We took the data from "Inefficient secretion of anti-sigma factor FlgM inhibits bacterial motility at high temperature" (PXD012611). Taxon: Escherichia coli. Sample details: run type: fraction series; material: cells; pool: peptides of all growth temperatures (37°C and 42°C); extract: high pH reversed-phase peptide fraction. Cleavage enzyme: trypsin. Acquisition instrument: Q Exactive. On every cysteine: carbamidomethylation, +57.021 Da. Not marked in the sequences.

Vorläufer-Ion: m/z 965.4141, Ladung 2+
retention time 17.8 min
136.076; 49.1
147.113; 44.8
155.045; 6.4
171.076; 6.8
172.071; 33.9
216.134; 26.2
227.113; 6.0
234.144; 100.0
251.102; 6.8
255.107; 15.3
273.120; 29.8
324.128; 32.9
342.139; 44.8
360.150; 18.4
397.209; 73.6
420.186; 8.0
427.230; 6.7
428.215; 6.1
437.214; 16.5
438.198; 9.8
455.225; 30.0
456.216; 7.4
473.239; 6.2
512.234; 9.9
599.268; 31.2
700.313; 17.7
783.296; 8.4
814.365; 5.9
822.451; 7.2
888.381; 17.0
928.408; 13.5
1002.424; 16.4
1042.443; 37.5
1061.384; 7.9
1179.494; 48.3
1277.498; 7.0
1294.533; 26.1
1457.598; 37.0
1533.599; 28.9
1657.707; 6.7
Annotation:
136.076  imm. Y
147.113  y1
155.045  b2-NH3
172.071  b2
216.134  y2-H2O
234.144  y2
251.102  internal YS
255.107  b3-H2O
273.120  b3
342.139  b4-H2O
360.150  b4
397.209  y3
455.225  b5-H2O
456.216  b5-NH3
473.239  b5
512.234  y4
599.268  y5
700.313  y6
814.365  y7
888.381  b8
928.408  y8
1002.424  b9
1042.443  y9
1179.494  y10
1277.498  y11-NH3
1294.533  y11
1457.598  y12
1533.599  b14
1657.707  y14
Top hit: GNTSLYDHNNNTSDYSK - 0.99
PTMs: none
Molecular formula: C79H116N24O33
Explained intensity: 87%
Bond coverage: 15 of 16
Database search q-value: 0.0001
Protein match: Protease 7 (ompT, P09169)
Organism: Escherichia coli